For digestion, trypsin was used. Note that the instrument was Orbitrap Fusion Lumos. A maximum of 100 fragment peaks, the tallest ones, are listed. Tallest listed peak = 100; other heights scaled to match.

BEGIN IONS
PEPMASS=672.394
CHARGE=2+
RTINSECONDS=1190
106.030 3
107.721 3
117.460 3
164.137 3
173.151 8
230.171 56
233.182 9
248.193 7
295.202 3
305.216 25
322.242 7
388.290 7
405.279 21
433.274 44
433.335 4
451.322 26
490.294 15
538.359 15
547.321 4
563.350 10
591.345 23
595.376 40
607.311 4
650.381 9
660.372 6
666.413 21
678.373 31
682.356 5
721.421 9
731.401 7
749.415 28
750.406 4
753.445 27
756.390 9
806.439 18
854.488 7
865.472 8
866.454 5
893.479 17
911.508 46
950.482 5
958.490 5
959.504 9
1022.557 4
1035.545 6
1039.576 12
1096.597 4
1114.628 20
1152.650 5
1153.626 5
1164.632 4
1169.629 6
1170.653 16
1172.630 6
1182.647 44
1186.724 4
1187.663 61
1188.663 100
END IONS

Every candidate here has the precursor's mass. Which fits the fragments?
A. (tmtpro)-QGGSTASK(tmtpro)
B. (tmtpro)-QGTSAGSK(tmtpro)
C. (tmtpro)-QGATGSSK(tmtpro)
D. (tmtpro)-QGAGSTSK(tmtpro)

Select B ((tmtpro)-QGTSAGSK(tmtpro)).

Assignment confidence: secure
Peak assignments: 451.322: y1, 538.359: y2, 595.376: y3, 666.413: y4, 753.445: y5, 854.488: y6, 911.508: y7, 433.274: b1, 490.294: b2, 591.345: b3, 678.373: b4, 749.415: b5, 806.439: b6, 893.479: b7, 660.372: b4-H2O, 731.401: b5-H2O, 405.279: a1, 563.350: a3, 650.381: a4, 721.421: a5, 865.472: a7, 305.216: cleaved tag